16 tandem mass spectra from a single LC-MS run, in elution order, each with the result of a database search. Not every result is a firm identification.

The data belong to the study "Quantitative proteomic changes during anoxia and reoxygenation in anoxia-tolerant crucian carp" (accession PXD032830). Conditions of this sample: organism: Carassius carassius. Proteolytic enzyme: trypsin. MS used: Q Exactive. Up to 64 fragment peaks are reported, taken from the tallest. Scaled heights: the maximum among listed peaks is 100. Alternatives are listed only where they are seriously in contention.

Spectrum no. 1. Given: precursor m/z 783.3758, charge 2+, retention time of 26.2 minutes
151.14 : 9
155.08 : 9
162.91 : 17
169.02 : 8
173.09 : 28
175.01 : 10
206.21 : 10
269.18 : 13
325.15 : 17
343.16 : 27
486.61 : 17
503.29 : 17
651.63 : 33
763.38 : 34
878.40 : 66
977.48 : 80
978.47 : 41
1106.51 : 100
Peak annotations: y4 503.29, y6 763.38, y7 878.40, y8 977.48, y9 1106.51, b2 173.09, b2-H2O 155.08, b4-H2O 343.16
Proposed peptide: ATSTVEVDMERAEK
Probability: 90%
Error: -2.1 ppm
Matched intensity: 67%
Measured neutral mass: 1564.737 Da
Order not shown by the fragments: A1-T2, S3-V5, M9-E10, R11-K14

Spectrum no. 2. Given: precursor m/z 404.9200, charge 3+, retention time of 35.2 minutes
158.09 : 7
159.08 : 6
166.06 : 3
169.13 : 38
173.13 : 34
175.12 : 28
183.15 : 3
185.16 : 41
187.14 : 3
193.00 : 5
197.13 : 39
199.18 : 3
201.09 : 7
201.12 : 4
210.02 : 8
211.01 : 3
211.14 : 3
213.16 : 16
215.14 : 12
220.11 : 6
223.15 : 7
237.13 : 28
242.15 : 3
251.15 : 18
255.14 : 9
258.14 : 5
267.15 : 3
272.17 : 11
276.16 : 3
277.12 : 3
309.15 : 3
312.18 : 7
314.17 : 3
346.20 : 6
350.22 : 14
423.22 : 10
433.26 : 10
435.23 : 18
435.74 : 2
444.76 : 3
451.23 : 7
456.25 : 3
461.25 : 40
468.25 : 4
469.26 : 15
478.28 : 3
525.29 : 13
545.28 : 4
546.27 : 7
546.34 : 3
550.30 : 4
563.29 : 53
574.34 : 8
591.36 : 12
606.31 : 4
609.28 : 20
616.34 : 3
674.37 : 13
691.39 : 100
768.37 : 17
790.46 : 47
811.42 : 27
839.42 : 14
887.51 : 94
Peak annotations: y1 175.12, y2 272.17, y3 435.23, y4 563.29, y5 691.39, y5++ 346.20, y6 790.46, y7 887.51, b2 213.16, y1-NH3 158.09, y2-NH3 255.14, y4-H2O 545.28, y4-NH3 546.27, y7-NH3++ 435.74, a2 185.16, int(PV-CO) 169.13, int(IP-CO) 183.15, int(PV) 197.13, int(IP) 211.14, int(PVKQY) 616.34
Proposed peptide: VLIPVKQYPR
Probability: 99%
Error: -0.7 ppm
Matched intensity: 56%
Measured neutral mass: 1211.738 Da
Order not shown by the fragments: V1-L2
Probable co-eluting peptide: RRPDENAVAHFFR, 4+, precursor 404.46. Ions: y3 469.26, b4 525.29, y4 606.31, b6 768.37

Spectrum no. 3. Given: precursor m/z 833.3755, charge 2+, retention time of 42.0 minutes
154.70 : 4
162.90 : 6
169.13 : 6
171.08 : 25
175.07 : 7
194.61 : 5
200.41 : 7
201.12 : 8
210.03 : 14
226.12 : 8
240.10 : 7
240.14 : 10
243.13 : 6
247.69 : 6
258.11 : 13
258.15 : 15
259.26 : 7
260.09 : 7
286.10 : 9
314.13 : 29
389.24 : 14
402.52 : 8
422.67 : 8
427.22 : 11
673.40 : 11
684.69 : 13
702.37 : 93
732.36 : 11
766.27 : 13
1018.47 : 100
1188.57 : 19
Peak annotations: y3 389.24, y6 702.37, y9 1018.47, y11 1188.57, b2 175.07, y2-H2O 258.15, b3-H2O 258.11, int(LS) 201.12, int(LE) 243.13, int(SDG) 260.09, int(PTD) 314.13, int(PTDL) 427.22
Proposed peptide: SSTSDGLSDNPTDLEK
Probability: 90%
Error: -0.8 ppm
Matched intensity: 64%
Measured neutral mass: 1664.736 Da
Order not shown by the fragments: T3-D5, G6-L7, S8-N10, P11-D13, L14-K16

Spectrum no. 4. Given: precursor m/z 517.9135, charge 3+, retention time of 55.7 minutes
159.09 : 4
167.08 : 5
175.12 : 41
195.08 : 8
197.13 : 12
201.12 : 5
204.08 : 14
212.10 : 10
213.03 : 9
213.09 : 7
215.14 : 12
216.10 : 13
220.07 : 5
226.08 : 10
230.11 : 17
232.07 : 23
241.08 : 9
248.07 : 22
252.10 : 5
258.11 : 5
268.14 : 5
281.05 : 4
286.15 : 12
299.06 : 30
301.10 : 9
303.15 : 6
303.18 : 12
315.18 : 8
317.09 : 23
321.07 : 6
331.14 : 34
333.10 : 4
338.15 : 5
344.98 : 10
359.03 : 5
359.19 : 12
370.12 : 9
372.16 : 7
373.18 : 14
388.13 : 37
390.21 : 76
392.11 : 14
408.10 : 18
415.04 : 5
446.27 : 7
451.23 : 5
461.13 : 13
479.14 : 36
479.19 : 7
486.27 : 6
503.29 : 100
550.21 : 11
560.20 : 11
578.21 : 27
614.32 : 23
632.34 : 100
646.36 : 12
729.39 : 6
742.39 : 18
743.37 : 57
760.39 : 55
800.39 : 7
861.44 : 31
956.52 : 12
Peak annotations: y1 175.12, y2 303.18, y3 390.21, y4 503.29, y5 632.34, y6 760.39, y7 861.44, b2 248.07, b3 408.10, b4 479.14, b5 578.21, y2-NH3 286.15, y3-NH3 373.18, y4-NH3 486.27, y5-H2O 614.32, y6-H2O 742.39, y6-NH3 743.37, y8-H2O 956.52, b4-H2O 461.13, b5-H2O 560.20, a2 220.07, a5 550.21, int(LT-H2O) 197.13, int(LS) 201.12, int(C[Carbamidomethyl]A-CO) 204.08, int(TQ-H2O) 212.10, int(LT) 215.14, int(SQ) 216.10, int(TQ) 230.11, int(C[Carbamidomethyl]A) 232.07, int(QE) 258.11, int(C[Carbamidomethyl]C[Carbamidomethyl]) 321.07, int(C[Carbamidomethyl]AV) 331.14, int(C[Carbamidomethyl]C[Carbamidomethyl]A) 392.11
Proposed peptide: SC[Carbamidomethyl]C[Carbamidomethyl]AVLTQELSQR
Probability: 99%
Error: +0.4 ppm
Matched intensity: 75%
Measured neutral mass: 1550.719 Da
Order not shown by the fragments: S1-C2

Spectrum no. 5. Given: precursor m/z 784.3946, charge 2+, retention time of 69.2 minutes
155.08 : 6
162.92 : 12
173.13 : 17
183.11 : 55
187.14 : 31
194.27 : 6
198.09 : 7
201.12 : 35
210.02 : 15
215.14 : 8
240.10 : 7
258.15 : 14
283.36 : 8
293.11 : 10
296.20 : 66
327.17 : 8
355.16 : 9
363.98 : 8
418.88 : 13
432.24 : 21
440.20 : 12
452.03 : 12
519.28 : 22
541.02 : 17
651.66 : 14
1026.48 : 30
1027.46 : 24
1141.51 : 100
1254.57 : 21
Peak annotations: y4 432.24, y5 519.28, y10 1026.48, y11 1141.51, y12 1254.57, b2 201.12, y2-H2O 258.15, b2-H2O 183.11, b3-H2O 296.20, a2 173.13, int(TL-CO) 187.14, int(TL) 215.14, int(YE) 293.11
Proposed peptide: VTLLDGSAYESGVEK
Probability: 90%
Error: -2.0 ppm
Matched intensity: 71%
Measured neutral mass: 1566.775 Da
Order not shown by the fragments: V1-T2, G6-E10, G12-K15

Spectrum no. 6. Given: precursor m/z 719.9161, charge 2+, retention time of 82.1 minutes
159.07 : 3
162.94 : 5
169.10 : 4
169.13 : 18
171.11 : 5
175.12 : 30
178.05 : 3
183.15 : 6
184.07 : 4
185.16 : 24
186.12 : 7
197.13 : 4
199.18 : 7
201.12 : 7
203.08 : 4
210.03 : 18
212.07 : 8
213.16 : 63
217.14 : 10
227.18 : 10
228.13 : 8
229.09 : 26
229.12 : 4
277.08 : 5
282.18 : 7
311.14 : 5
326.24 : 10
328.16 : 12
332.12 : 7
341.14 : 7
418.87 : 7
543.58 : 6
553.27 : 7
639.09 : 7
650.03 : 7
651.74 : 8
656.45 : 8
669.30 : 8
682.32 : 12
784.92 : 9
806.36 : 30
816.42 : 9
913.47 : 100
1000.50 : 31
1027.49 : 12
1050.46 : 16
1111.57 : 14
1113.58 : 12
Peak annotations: y1 175.12, y8 816.42, y9 913.47, y10 1000.50, y11 1113.58, b2 213.16, b3 326.24, a2 185.16, int(VA) 171.11, int(LL-CO) 199.18, int(LS) 201.12, int(LL) 227.18, int(EV) 229.12, int(PGGE) 341.14
Proposed peptide: VLLLSPGGEEVAVR
Probability: 90%
Error: -1.0 ppm
Matched intensity: 50%
Measured neutral mass: 1437.818 Da
Order not shown by the fragments: V1-L2, G7-V13

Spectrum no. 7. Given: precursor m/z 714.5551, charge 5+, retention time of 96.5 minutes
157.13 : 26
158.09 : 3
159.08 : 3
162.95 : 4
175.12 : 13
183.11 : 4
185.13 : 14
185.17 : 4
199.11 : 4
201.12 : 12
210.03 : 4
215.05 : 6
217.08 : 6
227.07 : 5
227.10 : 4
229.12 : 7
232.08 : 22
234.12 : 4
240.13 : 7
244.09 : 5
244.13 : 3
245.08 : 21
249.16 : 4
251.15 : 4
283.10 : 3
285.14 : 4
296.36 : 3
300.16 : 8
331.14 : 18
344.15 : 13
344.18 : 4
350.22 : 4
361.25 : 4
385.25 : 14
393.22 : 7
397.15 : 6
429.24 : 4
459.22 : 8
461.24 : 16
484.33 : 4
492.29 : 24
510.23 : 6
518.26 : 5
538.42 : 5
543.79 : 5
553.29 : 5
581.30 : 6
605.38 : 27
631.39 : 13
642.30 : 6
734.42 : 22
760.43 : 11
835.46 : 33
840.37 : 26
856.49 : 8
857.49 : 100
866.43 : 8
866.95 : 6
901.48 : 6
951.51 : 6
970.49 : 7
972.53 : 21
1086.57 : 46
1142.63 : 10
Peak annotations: y1 175.12, y3 393.22, y4 492.29, y5 605.38, y6 734.42, y7 835.46, y8 972.53, y9 1086.57, y9++ 543.79, b2 232.08, b3 331.14, b8 840.37, b23+++ 866.43, y1-NH3 158.09, int(LS-H2O) 183.11, int(LS) 201.12, int(DE-CO) 217.08, int(DE-H2O) 227.07, int(DL) 229.12, int(QD) 244.09, int(DE) 245.08, int(IH) 251.15, int(DEV) 344.15, int(TEI) 344.18, int(VIH) 350.22, int(HGSD) 397.15
Proposed peptide: AC[Carbamidomethyl]VIHGSDLKDLSQDQMDEVLKNHTEIVFAR
Probability: 90%
Error: -1.6 ppm
Matched intensity: 51%
Measured neutral mass: 3567.739 Da
Order not shown by the fragments: A1-C2, I4-D8, L9-K22, F29-A30
Probable co-eluting peptide: ALDEYYDKHFPEFVPLR, 3+, precursor 713.69. Ions: b2 185.13, b3 300.16, y3 385.25, y4 484.33, y5 631.39, y6 760.43, y7 857.49

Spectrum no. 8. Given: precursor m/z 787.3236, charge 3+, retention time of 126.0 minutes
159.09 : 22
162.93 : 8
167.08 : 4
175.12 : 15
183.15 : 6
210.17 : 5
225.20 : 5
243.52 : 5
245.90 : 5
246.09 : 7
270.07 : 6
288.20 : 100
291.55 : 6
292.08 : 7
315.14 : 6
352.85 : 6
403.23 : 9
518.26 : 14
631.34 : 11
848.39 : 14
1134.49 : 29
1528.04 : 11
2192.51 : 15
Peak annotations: y1 175.12, y2 288.20, y3 403.23, y4 518.26, y5 631.34, y7 848.39, y10 1134.49, b2 292.08, int(NM) 246.09, int(WGA) 315.14, imm. W 159.09
Proposed peptide: MC[Carbamidomethyl]VNMEWGAFGDNGC[Carbamidomethyl]LDDIR
Probability: 80%
Other contenders: MC[Carbamidomethyl]VNMEWGAFGDNGC[Carbamidomethyl]LDDLR (10%)
The I/L forms fit the peaks equally well.
Measured neutral mass: 2358.949 Da

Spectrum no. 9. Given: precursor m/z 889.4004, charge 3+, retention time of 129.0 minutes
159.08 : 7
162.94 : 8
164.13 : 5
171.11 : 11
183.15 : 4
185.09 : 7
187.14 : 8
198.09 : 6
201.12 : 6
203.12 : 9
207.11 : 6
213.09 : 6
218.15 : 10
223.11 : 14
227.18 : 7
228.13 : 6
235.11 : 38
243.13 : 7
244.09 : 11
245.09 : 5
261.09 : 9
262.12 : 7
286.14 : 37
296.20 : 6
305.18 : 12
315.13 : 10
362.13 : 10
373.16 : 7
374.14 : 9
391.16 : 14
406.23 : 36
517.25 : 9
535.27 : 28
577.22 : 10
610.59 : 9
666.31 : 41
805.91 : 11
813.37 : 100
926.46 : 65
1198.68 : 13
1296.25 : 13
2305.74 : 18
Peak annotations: y2 218.15, y3 305.18, y4 406.23, y5 535.27, y6 666.31, y7 813.37, y8 926.46, b2 171.11, b3 286.14, y2-NH3 201.12, int(SA) 159.08, int(YA-CO) 207.11, int(LL) 227.18, int(YA) 235.11, int(QD) 244.09, int(ME) 261.09, int(QDA) 315.13, int(DFQ) 391.16
Proposed peptide: AVDFQDAQSYADDNSLLFMETSAK
Probability: 90%
Error: -2.3 ppm
Matched intensity: 69%
Measured neutral mass: 2665.179 Da
Order not shown by the fragments: A1-V2, F4-L16, A23-K24

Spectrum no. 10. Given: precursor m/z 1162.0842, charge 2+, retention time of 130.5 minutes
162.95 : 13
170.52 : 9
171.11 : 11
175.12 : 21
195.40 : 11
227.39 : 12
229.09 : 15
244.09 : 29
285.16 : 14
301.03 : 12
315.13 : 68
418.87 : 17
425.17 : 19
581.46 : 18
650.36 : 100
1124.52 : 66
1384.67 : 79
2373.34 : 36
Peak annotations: y1 175.12, y5 650.36, y9 1124.52, y11 1384.67, b2 171.11, b3 285.16, int(NN) 229.09, int(NE) 244.09, int(NEA) 315.13
Proposed peptide: AVNEALNNLFITEEDYQALR
Probability: 90%
Error: +2.0 ppm
Matched intensity: 73%
Measured neutral mass: 2322.154 Da
Order not shown by the fragments: A1-V2, E4-L9, F10-I11, T12-D15, Y16-L19

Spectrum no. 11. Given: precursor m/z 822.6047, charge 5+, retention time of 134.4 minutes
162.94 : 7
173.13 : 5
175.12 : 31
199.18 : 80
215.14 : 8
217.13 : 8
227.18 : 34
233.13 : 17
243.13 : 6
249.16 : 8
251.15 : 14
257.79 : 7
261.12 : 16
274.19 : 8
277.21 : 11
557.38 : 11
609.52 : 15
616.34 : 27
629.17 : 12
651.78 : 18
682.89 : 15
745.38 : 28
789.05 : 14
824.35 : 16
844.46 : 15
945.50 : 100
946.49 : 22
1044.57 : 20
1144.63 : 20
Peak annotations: y1 175.12, y2 274.19, y6 616.34, y7 745.38, y8 844.46, y9 945.50, y10 1044.57, b2 227.18, a2 199.18, int(LE-CO) 215.14, int(PY-CO) 233.13, int(LE) 243.13, int(LH) 251.15, int(PY) 261.12
Proposed peptide: LIFPYLELDLHSYDLGMENRDATDDKVTVEAAEAVR
Probability: 60%
Measured neutral mass: 4107.987 Da

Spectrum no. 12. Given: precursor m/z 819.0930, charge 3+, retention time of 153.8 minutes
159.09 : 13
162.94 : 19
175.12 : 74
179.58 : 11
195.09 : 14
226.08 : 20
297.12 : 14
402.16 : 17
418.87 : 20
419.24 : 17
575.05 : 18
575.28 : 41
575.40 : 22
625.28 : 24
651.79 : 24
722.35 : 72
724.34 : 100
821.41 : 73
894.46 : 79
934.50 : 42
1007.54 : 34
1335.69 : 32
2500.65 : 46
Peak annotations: y1 175.12, y5 575.28, y6 722.35, y7 821.41, y8 934.50, b2 195.09, b6 625.28, b7 724.34, b9 894.46, b10 1007.54, int(GTQD) 402.16
Proposed peptide: GHMLADVVAIIGTQDIVFGEVDR
Probability: 90%
Error: -0.2 ppm
Matched intensity: 69%
Measured neutral mass: 2454.257 Da
Order not shown by the fragments: G1-H2, M3-D6, V8-A9, I11-D15, G19-D22

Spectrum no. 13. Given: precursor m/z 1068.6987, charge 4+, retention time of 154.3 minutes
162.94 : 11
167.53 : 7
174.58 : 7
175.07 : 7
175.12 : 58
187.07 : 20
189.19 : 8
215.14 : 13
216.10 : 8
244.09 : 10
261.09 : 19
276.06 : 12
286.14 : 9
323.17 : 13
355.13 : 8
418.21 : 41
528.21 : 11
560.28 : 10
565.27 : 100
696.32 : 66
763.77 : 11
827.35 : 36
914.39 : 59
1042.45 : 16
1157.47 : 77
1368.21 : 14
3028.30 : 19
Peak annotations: y1 175.12, y4 418.21, y5 565.27, y6 696.32, y7 827.35, y8 914.39, y9 1042.45, y10 1157.47, b2 187.07, b3 286.14, b5-H2O 528.21, int(QS) 216.10, int(DQ) 244.09, int(ME) 261.09, int(DC[Carbamidomethyl]) 276.06
Proposed peptide: EGVMEFLLSNHPLDC[Carbamidomethyl]PIC[Carbamidomethyl]DQGGEC[Carbamidomethyl]DLQDQSMMFGADR
Probability: 90%
Error: -4.1 ppm
Matched intensity: 81%
Measured neutral mass: 4270.766 Da
Order not shown by the fragments: E1-G2, M4-Q27, G34-D36

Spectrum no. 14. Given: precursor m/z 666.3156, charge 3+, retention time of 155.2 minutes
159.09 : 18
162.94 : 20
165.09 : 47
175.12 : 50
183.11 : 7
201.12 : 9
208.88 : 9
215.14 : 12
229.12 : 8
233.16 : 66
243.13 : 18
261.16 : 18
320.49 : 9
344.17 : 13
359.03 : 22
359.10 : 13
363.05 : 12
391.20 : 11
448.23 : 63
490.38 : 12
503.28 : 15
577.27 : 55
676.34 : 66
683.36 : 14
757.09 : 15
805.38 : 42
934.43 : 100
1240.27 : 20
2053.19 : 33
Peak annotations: y1 175.12, y3 448.23, y4 577.27, y5 676.34, y6 805.38, b2 261.16, b4 503.28, y2-NH3 344.17, a2 233.16, int(EV-CO) 201.12, int(TL) 215.14, int(EV) 229.12, int(LE) 243.13, imm. W 159.09
Proposed peptide: FLELAC[Carbamidomethyl]DTLEEVESWR
Probability: 99%
Error: +0.1 ppm
Matched intensity: 57%
Measured neutral mass: 1995.925 Da
Order not shown by the fragments: F1-L2, E3-L4, A5-E10, S14-W15

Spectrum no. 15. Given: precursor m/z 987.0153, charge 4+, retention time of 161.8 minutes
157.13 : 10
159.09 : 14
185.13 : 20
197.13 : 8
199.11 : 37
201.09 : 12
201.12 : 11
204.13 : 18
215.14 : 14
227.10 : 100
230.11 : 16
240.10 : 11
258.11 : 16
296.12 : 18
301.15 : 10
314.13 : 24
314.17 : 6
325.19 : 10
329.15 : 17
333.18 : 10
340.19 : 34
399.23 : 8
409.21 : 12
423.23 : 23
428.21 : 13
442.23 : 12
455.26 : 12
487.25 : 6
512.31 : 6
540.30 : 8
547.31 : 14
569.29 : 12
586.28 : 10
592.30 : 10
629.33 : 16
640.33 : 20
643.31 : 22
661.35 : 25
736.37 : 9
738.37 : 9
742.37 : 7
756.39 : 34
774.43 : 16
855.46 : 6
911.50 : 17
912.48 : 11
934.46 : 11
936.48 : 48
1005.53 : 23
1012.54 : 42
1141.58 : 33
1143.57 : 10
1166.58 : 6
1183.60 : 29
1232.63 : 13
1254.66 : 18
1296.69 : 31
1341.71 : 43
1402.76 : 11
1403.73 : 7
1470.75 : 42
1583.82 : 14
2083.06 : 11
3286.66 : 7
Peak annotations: y2 204.13, y3 333.18, y5 547.31, y6 661.35, y7 774.43, y8 911.50, y9 1012.54, y10 1141.58, y11 1254.66, y12 1341.71, y13 1470.75, y14 1583.82, y18++ 1005.53, b2 185.13, b3 314.17, b4 442.23, b11 1183.60, b11++ 592.30, b12 1296.69, b11-NH3 1166.58, b12-NH3++ 640.33, a2 157.13, int(LT-H2O) 197.13, int(PE-CO) 199.11, int(AE) 201.09, int(SL) 201.12, int(LT) 215.14, int(PE) 227.10, int(TQ) 230.11, int(EQ-H2O) 240.10, int(EQ) 258.11, int(PES-H2O) 296.12, int(TQA) 301.15, int(PES) 314.13, int(AEQ) 329.15, int(IPE) 340.19, int(AEQV) 428.21, int(PESLL) 540.30, int(PELTQ) 569.29
Proposed peptide: IAEQVGIDKNDIPELTQAPESLLESLETHLNTLEGK
Probability: 99%
Error: +1.4 ppm
Matched intensity: 71%
Measured neutral mass: 3944.032 Da
Order not shown by the fragments: I1-A2, V5-D11, P13-A18, P19-L22, T32-L33, G35-K36

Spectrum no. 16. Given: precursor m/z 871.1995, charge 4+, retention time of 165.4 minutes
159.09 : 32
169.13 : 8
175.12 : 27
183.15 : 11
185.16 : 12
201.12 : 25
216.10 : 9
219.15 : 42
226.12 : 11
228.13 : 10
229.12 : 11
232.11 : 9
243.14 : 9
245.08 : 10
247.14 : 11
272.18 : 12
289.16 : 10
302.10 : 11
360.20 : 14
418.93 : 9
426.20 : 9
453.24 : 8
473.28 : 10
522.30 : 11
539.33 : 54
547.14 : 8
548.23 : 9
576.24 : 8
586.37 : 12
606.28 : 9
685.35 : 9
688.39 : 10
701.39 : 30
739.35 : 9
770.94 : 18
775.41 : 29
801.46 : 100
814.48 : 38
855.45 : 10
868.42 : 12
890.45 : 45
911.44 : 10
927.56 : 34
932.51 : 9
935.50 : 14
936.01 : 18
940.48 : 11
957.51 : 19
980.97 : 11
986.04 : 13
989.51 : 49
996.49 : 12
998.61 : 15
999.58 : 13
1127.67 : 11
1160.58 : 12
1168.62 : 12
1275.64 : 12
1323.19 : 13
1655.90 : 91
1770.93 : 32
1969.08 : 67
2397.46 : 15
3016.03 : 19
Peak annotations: y1 175.12, y2 272.18, y5 539.33, y7 801.46, y13++ 770.94, y14 1655.90, y15 1770.93, y16++ 935.50, y17 1969.08, b2 247.14, b5 548.23, y5-NH3 522.30, a2 219.15, int(DDA) 302.10
Proposed peptide: VFDDAYKSQLSC[Carbamidomethyl]VVVDDIERLLDYVPIGPR
Probability: 90%
Error: +2.6 ppm
Matched intensity: 40%
Measured neutral mass: 3480.769 Da
Order not shown by the fragments: V1-F2, D3-A5, Y6-V13, I18-D23, Y24-V25, P26-G28